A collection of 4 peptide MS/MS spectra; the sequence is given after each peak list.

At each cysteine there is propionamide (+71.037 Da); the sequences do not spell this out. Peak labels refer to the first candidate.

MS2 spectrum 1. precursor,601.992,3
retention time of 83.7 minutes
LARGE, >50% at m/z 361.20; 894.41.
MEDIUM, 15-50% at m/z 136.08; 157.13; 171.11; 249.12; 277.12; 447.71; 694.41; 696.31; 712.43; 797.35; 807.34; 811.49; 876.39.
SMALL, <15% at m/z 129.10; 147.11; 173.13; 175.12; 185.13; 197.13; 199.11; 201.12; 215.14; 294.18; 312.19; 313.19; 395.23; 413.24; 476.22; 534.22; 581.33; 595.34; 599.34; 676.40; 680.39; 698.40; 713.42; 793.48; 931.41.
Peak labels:
  361.20 y2
  894.41 y7
  447.71 y7^2+
  696.31 y5
  797.35 y6
  694.41 b7-H2O
  876.39 y7-H2O
  712.43 b7
  811.49 b8
  171.11 internal-PT-CO
  136.08 immonium Y
  199.11 internal-PT
  793.48 b8-H2O
  413.24 internal-PTIT
  175.12 y1
  534.22 internal-PTGYD
  312.19 b3
  599.34 internal-PTITSV
  294.18 b3-H2O
  215.14 internal-TI
  197.13 internal-VP
  595.34 b6-H2O
  476.22 y3
Likeliest peptide: LPTITSVVVPTGYDWR
Conf.: 98%
Theoretical neutral mass: 1802.9567 Da
Protein match: Alanine--glyoxylate aminotransferase (AGXT, A7MBF1)
Observed mass: 1802.954 Da

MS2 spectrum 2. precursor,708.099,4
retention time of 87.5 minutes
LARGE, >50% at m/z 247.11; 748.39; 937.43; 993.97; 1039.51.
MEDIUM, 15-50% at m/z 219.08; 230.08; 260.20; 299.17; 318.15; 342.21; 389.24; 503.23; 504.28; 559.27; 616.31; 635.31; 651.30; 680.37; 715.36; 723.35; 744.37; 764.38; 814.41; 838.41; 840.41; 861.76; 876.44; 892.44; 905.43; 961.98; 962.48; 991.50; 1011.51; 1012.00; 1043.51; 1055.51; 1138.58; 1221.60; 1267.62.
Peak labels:
  247.11 b2
  1039.51 y8
  937.43 y15^2+
  993.97 y16^2+
  748.39 y6
  635.31 y5
  318.15 b3
  260.20 y2
  1043.51 y17^2+
  503.23 b6
  744.37 b8
  905.43 y15-CH4SO^2+
  962.48 y16-CH4SO^2+ iso1
  876.44 y7
  1011.51 y17-CH4SO^2+
  616.31 b7
  1138.58 y9
  219.08 internal-M[Oxidation]A
  961.98 y16-CH4SO^2+
  680.37 b8-CH4SO
  861.76 y23^3+
  389.24 y3
  1267.62 y10
  299.17 internal-GLQ
  814.41 y21^3+
Likeliest peptide: VM[Oxidation]AAGGLQVLGHM[Oxidation]HQEVYQIMDEIK
Conf.: 99%
Theoretical neutral mass: 2828.3659 Da
Protein match: Alanine--glyoxylate aminotransferase (AGXT, A7MBF1)
Observed mass: 2828.367 Da

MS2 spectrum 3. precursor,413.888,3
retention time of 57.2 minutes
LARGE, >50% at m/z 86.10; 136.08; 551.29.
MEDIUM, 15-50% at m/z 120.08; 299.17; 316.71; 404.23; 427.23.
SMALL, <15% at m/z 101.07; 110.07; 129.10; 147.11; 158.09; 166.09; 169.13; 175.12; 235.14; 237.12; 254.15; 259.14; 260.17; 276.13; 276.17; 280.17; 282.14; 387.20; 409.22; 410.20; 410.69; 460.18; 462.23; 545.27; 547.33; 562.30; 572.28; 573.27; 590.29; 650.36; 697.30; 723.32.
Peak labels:
  551.29 y4
  86.10 immonium L/I
  136.08 immonium Y
  120.08 immonium F
  404.23 y3
  427.23 b4
  299.17 b3
  590.29 b5
  409.22 b4-H2O
  175.12 y1
  101.07 a1
  276.17 y2
  410.20 b4-NH3
  650.36 y5
  573.27 b5-NH3
  282.14 b3-NH3
  572.28 b5-H2O
  158.09 a2
  387.20 y3-NH3
  562.30 a5
  259.14 y2-NH3
  462.23 internal-GIQY
  276.13 internal-FQ
Likeliest peptide: QGIQYVFQTR
Conf.: 99%
Theoretical neutral mass: 1238.6408 Da
Protein match: Alanine--glyoxylate aminotransferase (AGXT, A7MBF1)
Observed mass: 1238.642 Da

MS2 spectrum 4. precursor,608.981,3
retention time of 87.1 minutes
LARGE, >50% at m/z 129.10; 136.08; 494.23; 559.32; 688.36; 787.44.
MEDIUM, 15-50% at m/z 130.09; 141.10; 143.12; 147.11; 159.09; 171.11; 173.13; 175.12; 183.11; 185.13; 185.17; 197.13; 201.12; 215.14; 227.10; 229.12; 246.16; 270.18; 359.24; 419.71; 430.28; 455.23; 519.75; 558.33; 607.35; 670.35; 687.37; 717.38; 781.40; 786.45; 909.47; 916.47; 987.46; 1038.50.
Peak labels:
  688.36 y6
  559.32 y5
  787.44 y7
  201.12 internal-EV-CO
  175.12 y1
  430.28 y4
  916.47 y8
  519.75 b10^2+
  1038.50 b10
  781.40 b8
  455.23 b9^2+
  141.10 a2
  246.16 y2
  215.14 internal-TL
  229.12 internal-EV
  185.13 internal-AL
  670.35 y6-H2O
  359.24 y3
  197.13 internal-TL-H2O
  909.47 b9
Likeliest peptide: APGGHFTLQEVEEALAR
Conf.: 99%
Theoretical neutral mass: 1823.9166 Da
Protein match: Alanine--glyoxylate aminotransferase (AGXT, A7MBF1)
Observed mass: 1823.921 Da

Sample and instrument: The analysed material came from Bos taurus. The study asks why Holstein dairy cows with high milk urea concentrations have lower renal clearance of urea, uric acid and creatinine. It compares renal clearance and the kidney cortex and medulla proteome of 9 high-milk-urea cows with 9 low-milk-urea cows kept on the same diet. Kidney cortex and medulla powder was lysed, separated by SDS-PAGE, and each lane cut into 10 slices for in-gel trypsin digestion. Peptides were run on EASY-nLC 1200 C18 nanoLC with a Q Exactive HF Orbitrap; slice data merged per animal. Experimental condition: strain: German Holstein; material: kidney cortex and medulla; medium: total mixed ration, 15% crude protein. Enzymatic digestion was performed using trypsin. Instrument used: Q Exactive HF.